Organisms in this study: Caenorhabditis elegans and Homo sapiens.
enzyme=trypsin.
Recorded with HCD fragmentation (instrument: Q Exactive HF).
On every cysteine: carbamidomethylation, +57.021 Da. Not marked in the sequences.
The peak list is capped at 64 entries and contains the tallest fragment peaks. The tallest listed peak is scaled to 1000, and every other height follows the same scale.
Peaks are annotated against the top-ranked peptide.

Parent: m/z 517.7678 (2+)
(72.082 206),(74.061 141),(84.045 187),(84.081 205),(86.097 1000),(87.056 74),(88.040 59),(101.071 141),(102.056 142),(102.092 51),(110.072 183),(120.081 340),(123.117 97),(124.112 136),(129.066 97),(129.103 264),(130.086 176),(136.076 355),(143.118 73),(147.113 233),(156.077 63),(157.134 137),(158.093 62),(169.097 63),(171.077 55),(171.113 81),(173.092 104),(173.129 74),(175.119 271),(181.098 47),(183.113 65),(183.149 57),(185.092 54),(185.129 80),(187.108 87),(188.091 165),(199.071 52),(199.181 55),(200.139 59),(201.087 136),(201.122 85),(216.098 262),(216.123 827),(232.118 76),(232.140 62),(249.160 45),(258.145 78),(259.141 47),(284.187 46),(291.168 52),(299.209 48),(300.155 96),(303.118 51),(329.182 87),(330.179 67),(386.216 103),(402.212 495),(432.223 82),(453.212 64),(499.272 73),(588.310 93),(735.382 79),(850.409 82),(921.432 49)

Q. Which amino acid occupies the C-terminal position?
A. R, arginine.

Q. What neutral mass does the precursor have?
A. It comes to 1033.521 Da, via (m/z − 1.00728) × 2.

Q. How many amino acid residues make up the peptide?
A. Length: 10 residues.

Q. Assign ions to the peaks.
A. 72.082 is imm(V), 84.045 is imm(E-H2O), 86.097 is imm(L/I), 88.040 is imm(D), 102.056 is imm(E), 120.081 is imm(F), 157.134 is a_2, 158.093 is y_1-NH3, 175.119 is y_1, 185.129 is b_2, 232.140 is y_2, 300.155 is b_3, 432.223 is y_4, 588.310 is y_6, 735.382 is y_7, 850.409 is y_8, 921.432 is y_9

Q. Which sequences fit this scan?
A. {"LADFGVAEGR": 0.99}

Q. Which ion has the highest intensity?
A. m/z 86.097, ion imm(L/I), the immonium ion of leucine or isoleucine.

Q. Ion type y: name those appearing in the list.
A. y1, y2, y4, y6, y7, y8 and y9.

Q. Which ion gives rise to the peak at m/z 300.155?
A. The signal at m/z 300.155 is annotated b_3: the first 3 residues (LAD), charge 1+.

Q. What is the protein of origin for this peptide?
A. Branchpoint-bridging protein (sfa-1, G5EF97, Caenorhabditis elegans), residues 235 to 244.